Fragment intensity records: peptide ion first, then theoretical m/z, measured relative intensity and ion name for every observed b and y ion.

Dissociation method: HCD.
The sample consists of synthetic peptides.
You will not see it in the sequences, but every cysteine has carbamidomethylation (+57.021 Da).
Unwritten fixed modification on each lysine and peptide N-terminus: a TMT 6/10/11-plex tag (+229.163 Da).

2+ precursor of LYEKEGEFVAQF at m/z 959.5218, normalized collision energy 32
166.0863	2	y1
294.1448	5	y2
343.2543	9	b1
365.1819	2	y3
506.3176	5	b2
589.8447	2	b6 2+
635.3602	8	b3
654.3660	53	b7 2+
727.9002	89	b8 2+
777.4344	100	b9 2+
812.9530	83	b10 2+
876.9822	60	b11 2+
992.6181	3	b4
1121.6606	5	b5
1178.6821	3	b6
1283.6833	5	y9
1307.7247	13	b7
1412.7260	3	y10
1454.7932	12	b8
1553.8616	10	b9
1575.7892	8	y11
1624.8987	10	b10

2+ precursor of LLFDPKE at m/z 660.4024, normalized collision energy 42
343.2543	45	b1
456.3383	26	b2
505.3183	7	y2
586.8758	2	b6 2+
602.3711	100	y3
717.3980	6	y4
718.4337	51	b4
864.4664	3	y5
977.5505	3	y6

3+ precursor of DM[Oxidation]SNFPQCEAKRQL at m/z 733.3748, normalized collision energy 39
132.1019	4	y1
345.1971	100	b1
416.2616	13	y3
422.7820	23	y5 2+
492.2325	8	b2
567.3185	10	y7 2+
679.8742	55	y9 2+
693.3075	26	b4
753.4084	16	y10 2+
773.5195	4	y4
810.4299	27	y11 2+
840.3759	12	b5
844.5566	11	y5
853.9459	9	y12 2+
973.5992	4	y6
1133.6299	10	y7
1261.6885	5	y8
1358.7412	34	y9

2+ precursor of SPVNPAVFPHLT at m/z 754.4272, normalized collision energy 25
233.1496	1	y2
317.2022	10	b1
370.2085	13	y3
467.2613	72	y4
513.3234	3	b3
596.3297	2	y11 2+
614.3297	28	y5
627.3663	12	b4
638.3560	95	b10 2+
694.8980	100	b11 2+
713.3981	3	y6
795.4562	11	b6
881.4880	4	y8
894.5247	38	b7
1041.5930	57	b8
1191.6521	3	y11

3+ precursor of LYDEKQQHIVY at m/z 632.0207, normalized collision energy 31
182.0812	2	y1
281.1496	3	y2
343.2543	2	b1
506.3176	2	b2
531.2925	2	y4
554.3262	18	b5 2+
618.3555	28	b6 2+
621.3445	9	b3
682.3847	100	b7 2+
750.9142	39	b8 2+
807.4562	2	b9 2+

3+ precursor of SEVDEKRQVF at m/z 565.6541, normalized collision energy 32
166.0863	5	y1
265.1547	2	y2
317.2022	2	b1
446.2448	13	b2
453.7898	41	y5 2+
518.3110	100	y6 2+
545.3132	7	b3
549.3143	2	y4
573.8240	14	b6 2+
575.8245	3	y7 2+
625.3588	13	y8 2+
651.8745	6	b7 2+
660.3402	73	b4
689.8801	4	y9 2+
789.3828	20	b5

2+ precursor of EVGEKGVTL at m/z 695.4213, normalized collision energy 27
233.1496	3	y2
359.2128	32	b1
458.2812	18	b2
501.3052	18	b5 2+
515.3027	3	b3
516.3185	3	y8 2+
529.8160	13	b6 2+
579.3502	100	b7 2+
629.8740	66	b8 2+
644.3453	14	b4
746.4974	11	y5
875.5400	1	y6
932.5614	9	y7
1031.6299	9	y8

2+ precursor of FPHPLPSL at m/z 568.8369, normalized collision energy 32
110.0706	1	immonium H
219.1339	9	y2
316.1867	100	y3
354.7052	18	b4 2+
377.2386	14	b1
411.2472	39	b5 2+
429.2708	2	y4
459.7736	1	b6 2+
474.2914	4	b2
503.2896	3	b7 2+
526.3235	5	y5
611.3503	50	b3
708.4031	3	b4
821.4871	28	b5

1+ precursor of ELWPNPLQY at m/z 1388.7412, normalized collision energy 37
310.1397	5	y2
359.2128	69	b1
423.2238	1	y3
472.2969	100	b2
520.2766	9	y4
658.3762	56	b3
731.3723	2	y6
755.4290	5	b4
869.4719	19	b5
966.5247	2	b6
1079.6086	1	b7

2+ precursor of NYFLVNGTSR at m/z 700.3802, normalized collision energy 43
175.1190	66	y1
262.1510	16	y2
344.2131	91	b1
363.1987	5	y3
420.2201	19	y4
507.2765	83	b2
534.2631	15	y5
633.3315	15	y6
654.3448	100	b3
746.4155	14	y7
767.4290	62	b4
866.4974	15	b5
893.4839	14	y8
980.5403	5	b6
1037.5618	2	b7
1056.5472	12	y9

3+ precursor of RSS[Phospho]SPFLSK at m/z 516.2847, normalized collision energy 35
193.6393	6	b1 2+
237.1553	7	b2 2+
288.6996	2	y3 2+
320.6545	15	b3 2+
364.1705	3	b4 2+
376.2757	35	y1
386.2713	2	b1
410.7601	8	y5 2+
412.6969	4	b5 2+
463.3078	100	y2
486.2311	15	b6 2+
542.7731	6	b7 2+
576.3918	51	y3
723.4603	16	y4
727.3337	1	b4
820.5130	34	y5
907.5450	11	y6

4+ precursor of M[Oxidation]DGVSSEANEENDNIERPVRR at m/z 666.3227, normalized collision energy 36
175.1190	69	y1
342.2248	7	y5 2+
377.2056	4	b1
406.7461	5	y6 2+
492.2325	18	b2
520.3096	52	y8 2+
549.2540	70	b3
577.8231	8	y9 2+
634.8445	56	y10 2+
648.3224	100	b4
699.3658	58	y11 2+
724.3527	4	y19 3+
735.3544	49	b5
763.8871	53	y12 2+
820.9086	70	y13 2+
822.3865	23	b6
856.4272	66	y14 2+
920.9484	19	y15 2+
951.4291	32	b7
964.4645	8	y16 2+
1007.9805	15	y17 2+
1022.4662	8	b8